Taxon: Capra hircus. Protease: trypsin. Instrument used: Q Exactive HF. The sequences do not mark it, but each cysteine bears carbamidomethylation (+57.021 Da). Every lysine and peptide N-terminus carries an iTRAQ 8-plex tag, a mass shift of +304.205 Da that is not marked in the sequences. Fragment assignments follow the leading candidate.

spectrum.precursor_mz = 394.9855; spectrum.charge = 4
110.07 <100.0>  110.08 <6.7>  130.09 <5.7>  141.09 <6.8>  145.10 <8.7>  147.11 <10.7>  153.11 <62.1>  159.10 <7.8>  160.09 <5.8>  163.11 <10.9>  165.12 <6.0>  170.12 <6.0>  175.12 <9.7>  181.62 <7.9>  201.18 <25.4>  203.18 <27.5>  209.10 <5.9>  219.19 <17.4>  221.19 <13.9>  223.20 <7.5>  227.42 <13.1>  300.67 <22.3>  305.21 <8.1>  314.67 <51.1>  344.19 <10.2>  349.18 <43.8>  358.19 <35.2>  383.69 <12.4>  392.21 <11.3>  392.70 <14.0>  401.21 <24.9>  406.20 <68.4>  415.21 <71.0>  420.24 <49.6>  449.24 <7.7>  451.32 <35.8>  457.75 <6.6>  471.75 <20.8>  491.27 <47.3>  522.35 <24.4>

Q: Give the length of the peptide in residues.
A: Its length is 9 residues.

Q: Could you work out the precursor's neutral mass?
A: 1575.913 Da, found by subtracting 1.00728 from the m/z and multiplying the difference by 4.

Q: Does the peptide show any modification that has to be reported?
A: None.

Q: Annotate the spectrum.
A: y1 (451.32), y2 (522.35), b1 (420.24), b2 (491.27), b3^2 (314.67), b4^2 (358.19), b5^2 (415.21), b6^2 (471.75), b4-H2O^2 (349.18), b5-H2O^2 (406.20), AH internal (209.10), imm H (110.07), cleaved tag (305.21)

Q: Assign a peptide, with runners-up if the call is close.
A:
1. DAHSNLLAK, firm

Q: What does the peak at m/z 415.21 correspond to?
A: That peak, m/z 415.21, is b5^2: the first 5 residues (DAHSN), charge 2+.